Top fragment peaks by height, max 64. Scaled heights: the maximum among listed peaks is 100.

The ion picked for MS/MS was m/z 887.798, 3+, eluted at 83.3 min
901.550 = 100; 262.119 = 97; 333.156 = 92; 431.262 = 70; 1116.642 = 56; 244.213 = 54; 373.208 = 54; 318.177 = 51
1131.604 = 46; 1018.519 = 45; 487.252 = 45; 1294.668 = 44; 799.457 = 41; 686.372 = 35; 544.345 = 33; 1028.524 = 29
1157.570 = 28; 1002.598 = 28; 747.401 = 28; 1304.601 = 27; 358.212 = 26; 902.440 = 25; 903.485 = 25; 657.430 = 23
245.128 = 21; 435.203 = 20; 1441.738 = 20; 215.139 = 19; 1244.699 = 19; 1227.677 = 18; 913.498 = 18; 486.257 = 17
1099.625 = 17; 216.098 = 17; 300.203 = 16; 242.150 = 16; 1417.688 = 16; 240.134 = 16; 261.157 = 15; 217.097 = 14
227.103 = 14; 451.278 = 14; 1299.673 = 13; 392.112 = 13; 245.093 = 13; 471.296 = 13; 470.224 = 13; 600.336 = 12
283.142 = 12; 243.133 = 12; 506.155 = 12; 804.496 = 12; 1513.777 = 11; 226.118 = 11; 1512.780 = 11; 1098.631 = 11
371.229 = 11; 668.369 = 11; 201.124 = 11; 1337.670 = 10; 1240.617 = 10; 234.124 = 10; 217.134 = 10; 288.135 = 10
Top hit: KELDSLLNDEM[Oxidation]LQNTPFLILGNK
Reliability: 99%
Mods: oxidation on M11 | Formula: C117H193N29O39S | Theoretical neutral mass: 2660.3731 Da | Matched intensity: 52% | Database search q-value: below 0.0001 | Order not fixed by the main ion series: K1-L3, S5-L6, N22-K23
Fragment matches: 201.124 internal SL, 215.139 internal EL-CO, 216.098 internal NT, 217.134 internal PF-CO, 240.134 b2-H2O, 242.150 internal LQ, 243.133 internal EL, 245.128 internal PF, 261.157 y2, 318.177 y3, 358.212 internal PFL, 371.229 b3, 392.112 internal DEM[Oxidation], 431.262 y4, 451.278 y8++, 471.296 internal PFLI, 486.257 b4, 506.155 internal NDEM[Oxidation], 544.345 y5, 657.430 y6, 686.372 b6, 799.457 b7, 804.496 y7, 901.550 y8, 913.498 b8, 1002.598 y9, 1028.524 b9, 1098.631 y10-H2O, 1116.642 y10, 1157.570 b10, 1227.677 y11-NH3, 1244.699 y11, 1304.601 b11, 1417.688 b12

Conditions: Species sampled: Entamoeba histolytica HM-1:IMSS. Conditions of this sample: strain: HM-1:IMSS; material: trophozoites; genotype: empty vector (pEhEx-HA mock); treatment: DSP crosslinking; medium: BIS medium; extract: anti-HA co-immunoprecipitation eluate. The proteins were cleaved with trypsin. Spectra from Orbitrap Fusion Lumos.